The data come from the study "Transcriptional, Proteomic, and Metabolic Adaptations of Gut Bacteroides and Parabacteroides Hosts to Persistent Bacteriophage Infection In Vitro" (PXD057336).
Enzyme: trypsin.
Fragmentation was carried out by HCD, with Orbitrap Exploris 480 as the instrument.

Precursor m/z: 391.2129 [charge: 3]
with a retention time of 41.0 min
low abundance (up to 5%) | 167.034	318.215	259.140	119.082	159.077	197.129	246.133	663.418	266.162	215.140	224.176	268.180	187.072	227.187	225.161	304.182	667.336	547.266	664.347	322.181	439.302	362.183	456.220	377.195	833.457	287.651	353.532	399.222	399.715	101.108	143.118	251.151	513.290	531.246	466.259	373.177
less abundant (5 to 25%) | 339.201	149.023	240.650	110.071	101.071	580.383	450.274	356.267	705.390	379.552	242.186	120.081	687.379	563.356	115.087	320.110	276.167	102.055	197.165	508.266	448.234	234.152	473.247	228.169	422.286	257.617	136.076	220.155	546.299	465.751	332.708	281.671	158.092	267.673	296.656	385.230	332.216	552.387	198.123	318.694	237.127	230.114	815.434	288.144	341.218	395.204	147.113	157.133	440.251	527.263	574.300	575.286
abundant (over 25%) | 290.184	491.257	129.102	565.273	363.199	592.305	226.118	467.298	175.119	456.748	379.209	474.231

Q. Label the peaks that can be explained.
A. 175.119 y1 +R | 379.209 y3 +GF | 565.273 y5 +GE | 664.347 y6 +V | 266.162 b2 +HK | 395.204 b3 +E | 304.182 b5²⁺ +LV | 158.092 y1-NH3 | 362.183 y3-NH3 | 547.266 y5-H2O | 377.195 b3-H2O | 491.257 b4-NH3 | 246.133 b4-NH3²⁺ | 399.222 internal ELVG | 101.108 imm(K) | 102.055 imm(E) | 110.071 imm(H) | 120.081 imm(F)

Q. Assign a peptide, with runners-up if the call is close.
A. HKELVGEGFR
ID confidence: 0.98
Likely also present: KLPQLTQSTR [z=3] - 242.186 b2 | 276.167 y2 | 363.199 y3 | 467.298 b4 | 580.383 b5 | 592.305 y5 | 705.390 y6